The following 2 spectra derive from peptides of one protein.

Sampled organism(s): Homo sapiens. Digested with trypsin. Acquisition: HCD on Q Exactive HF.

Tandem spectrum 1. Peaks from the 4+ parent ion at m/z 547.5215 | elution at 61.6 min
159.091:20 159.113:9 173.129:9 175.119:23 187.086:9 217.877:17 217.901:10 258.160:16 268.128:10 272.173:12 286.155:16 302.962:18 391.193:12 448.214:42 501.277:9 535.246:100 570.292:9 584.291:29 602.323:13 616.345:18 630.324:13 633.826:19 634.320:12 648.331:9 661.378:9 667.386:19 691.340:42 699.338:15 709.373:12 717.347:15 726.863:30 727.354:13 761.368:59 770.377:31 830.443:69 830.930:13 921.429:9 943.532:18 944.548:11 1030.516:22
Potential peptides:
- SRGSLESIAEHVDASLSGSER, secure
Assigned peaks:
175.119: y1
268.128: y5^2
286.155: y2-H2O
391.193: y3
448.214: y4
501.277: b5
535.246: y5
584.291: b11^2
602.323: a6
630.324: b6
633.826: b12^2
648.331: y6
691.340: b13^2
699.338: b7-H2O
717.347: b7
726.863: b14^2
727.354: y14-NH3^2
761.368: b15-H2O^2
770.377: b15^2
830.443: b8
921.429: y9
1030.516: b10

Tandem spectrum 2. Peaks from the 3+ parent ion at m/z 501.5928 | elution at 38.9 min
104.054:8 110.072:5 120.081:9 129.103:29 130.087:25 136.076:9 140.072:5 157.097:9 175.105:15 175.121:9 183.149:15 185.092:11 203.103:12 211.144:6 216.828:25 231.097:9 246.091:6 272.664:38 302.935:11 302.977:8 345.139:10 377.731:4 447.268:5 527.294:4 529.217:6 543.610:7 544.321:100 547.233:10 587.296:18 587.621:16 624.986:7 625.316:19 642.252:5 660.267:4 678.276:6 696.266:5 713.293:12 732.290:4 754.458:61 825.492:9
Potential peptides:
- TTTENMAPIPGSKR, secure
Assigned peaks:
104.054: M immonium
175.105: a2
175.121: y1
183.149: int. PI-CO
185.092: b2-H2O
203.103: b2
211.144: int. PI
231.097: int. TE
246.091: int. NM
272.664: y5^2
345.139: int. TEN
377.731: y7^2
447.268: y4
527.294: y5-NH3
529.217: b5-H2O
544.321: y5
547.233: b5
660.267: b6-H2O
678.276: b6
732.290: b7-NH3
754.458: y7
825.492: y8

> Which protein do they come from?
Centrosome-associated protein 350 (CEP350, Q5VT06).